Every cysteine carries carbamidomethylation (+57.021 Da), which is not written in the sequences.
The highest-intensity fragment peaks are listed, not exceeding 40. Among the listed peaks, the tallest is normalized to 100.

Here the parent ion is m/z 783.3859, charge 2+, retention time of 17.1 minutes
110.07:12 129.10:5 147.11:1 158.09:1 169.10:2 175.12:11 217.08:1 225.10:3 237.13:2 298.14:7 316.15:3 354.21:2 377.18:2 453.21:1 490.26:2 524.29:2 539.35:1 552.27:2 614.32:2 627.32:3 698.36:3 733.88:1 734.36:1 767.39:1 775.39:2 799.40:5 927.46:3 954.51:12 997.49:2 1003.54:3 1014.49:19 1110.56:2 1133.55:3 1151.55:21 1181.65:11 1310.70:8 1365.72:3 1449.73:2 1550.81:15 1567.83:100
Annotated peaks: 175.12 y1 +R, 377.18 y3 +SD, 490.26 y4 +L, 627.32 y5 +H, 698.36 y6 +A, 799.40 y7 +T, 927.46 y8 +Q, 1014.49 y9 +S, 1151.55 y10 +H, 316.15 b3 +VSE, 552.27 b5 +VH, 158.09 y1-NH3, 1133.55 y10-H2O, 169.10 b2-H2O, 298.14 b3-H2O, 453.21 internal-SEVH, 110.07 imm H
First choice: VSEVHSQTAHLSDR (99%)
PTMs: none
Theoretical neutral mass: 1564.7594 Da
Share of listed intensity explained: 36%
Cleavages seen: 10 of 13
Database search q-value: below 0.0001
Source protein: Putative ribonucleic acid binding protein S1 (G4VJB4)
Protein positions: 310-323
Organism: Schistosoma mansoni
Measured neutral mass: 1564.757 Da
Order taken from the database: V1-E3, S12-D13

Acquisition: Organism: Schistosoma mansoni. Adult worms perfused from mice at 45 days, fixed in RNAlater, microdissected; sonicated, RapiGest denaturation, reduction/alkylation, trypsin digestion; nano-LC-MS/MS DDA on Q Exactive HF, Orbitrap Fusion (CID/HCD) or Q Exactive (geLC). Experimental condition: material: male head; time: adult, 45 days after mouse infection; sex: male. The protease here was trypsin.